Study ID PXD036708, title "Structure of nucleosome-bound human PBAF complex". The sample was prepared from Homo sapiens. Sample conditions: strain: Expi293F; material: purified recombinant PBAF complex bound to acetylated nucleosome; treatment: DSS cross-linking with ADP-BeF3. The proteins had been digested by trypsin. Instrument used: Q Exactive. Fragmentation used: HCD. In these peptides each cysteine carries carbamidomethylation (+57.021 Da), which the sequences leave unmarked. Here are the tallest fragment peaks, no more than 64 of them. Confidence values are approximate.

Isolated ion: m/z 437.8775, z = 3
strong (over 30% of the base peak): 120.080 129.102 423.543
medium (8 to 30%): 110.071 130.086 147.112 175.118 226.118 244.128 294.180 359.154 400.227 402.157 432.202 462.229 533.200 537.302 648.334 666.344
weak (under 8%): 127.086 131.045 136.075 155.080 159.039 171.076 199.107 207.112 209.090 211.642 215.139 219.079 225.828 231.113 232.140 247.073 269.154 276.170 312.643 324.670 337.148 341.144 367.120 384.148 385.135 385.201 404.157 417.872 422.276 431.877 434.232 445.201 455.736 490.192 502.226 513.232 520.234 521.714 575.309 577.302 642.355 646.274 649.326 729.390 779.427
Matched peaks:
147.11  y1 +K
294.18  y2 +F
422.28  y3 +K
211.64  y3++
537.30  y4 +D
269.15  y4++
666.34  y5 +E
779.43  y6 +L
455.74  y7++ +M
577.30  y9++ +KD
385.20  y9+++
159.04  b1 +[Carbamyl]-D
402.16  b3 +KD
533.20  b4 +M
129.10  y1-H2O
130.09  y1-NH3
276.17  y2-H2O
648.33  y5-H2O
324.67  y5-H2O++
384.15  b3-H2O
385.14  b3-NH3
131.05  a1
431.88  precursor-H2O+++
432.20  precursor-NH3+++
520.23  EDKF internal
120.08  F immonium
First choice: [Carbamyl]-DKDMLEDKFK - 90%
Mods: carbamylation on the N-terminus
Formula: C56H90N14O20S
Mass error: -5.3 ppm
Intensity explained: 55%
Backbone bonds with an ion: 8 of 9
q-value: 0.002
From protein: Bromodomain-containing protein 7 (BRD7, Q9NPI1)
Location: 298-307
Organism: Homo sapiens
Neutral mass: 1310.611 Da
Order not fixed by the main ion series: K2-D3